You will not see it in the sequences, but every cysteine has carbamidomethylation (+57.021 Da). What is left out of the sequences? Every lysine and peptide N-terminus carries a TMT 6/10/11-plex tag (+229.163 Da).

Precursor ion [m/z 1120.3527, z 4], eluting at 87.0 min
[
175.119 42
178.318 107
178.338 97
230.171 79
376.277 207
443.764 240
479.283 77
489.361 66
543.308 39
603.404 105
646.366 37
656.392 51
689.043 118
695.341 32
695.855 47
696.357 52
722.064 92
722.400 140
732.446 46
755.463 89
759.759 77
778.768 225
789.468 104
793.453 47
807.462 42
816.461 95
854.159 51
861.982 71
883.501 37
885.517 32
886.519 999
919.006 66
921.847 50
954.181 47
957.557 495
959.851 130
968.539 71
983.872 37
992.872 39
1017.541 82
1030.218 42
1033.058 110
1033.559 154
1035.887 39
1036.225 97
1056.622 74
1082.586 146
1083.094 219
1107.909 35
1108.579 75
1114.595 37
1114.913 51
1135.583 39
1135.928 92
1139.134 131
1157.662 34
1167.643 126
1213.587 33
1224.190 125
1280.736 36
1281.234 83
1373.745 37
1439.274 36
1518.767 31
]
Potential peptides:
- GQQLVMMPNKHNVEVLGILSDDVETDTVAPGENLK - 0.99
PTMs: only the fixed ones; Mass error: +0.3 ppm; Share of listed intensity explained: 69%; Cleavages seen: 27 of 34; Source protein: Eukaryotic peptide chain release factor GTP-binding subunit ERF3A (GSPT1, P15170); Protein positions: 329-363; Species: Homo sapiens
Matched peaks: 957.557 -> y7, 443.764 -> y6^2+, 778.768 -> b17^3+, 1083.094 -> b15^2+ M+1, 376.277 -> y1, 1033.559 -> b14^2+ M+1, 1082.586 -> b15^2+, 722.400 -> b15^3+ M+1, 1139.134 -> b16^2+, 959.851 -> b22^3+, 1167.643 -> b17^2+, 1224.190 -> b18^2+, 689.043 -> b14^3+, 1033.058 -> b14^2+, 603.404 -> y3, 789.468 -> y5, 1036.225 -> b24^3+ M+1, 816.461 -> b18^3+, 722.064 -> b15^3+, 755.463 -> b5, 1281.234 -> b19^2+ M+1, 1017.541 -> b7, 230.171 -> intact tag, 759.759 -> b16^3+, 479.283 -> y7^2+, 1056.622 -> y8, 861.982 -> b11^2+, 968.539 -> b13^2+, 489.361 -> y2, 919.006 -> b12^2+, 854.159 -> b19^3+, 656.392 -> b4, 793.453 -> b10^2+, 732.446 -> y4, 1035.887 -> b24^3+, 543.308 -> b3, 992.872 -> b23^3+, 1114.595 -> b8, 1373.745 -> y11, 1280.736 -> b19^2+, 1439.274 -> b22^2+, 1107.909 -> b26^3+, 1157.662 -> y9

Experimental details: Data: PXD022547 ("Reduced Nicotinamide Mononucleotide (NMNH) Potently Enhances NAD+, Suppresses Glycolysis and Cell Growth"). organism=Homo sapiens. The sample: material: cultured cells. Cleavage enzyme: trypsin. Spectra were acquired by HCD fragmentation; the instrument was Orbitrap Fusion Lumos.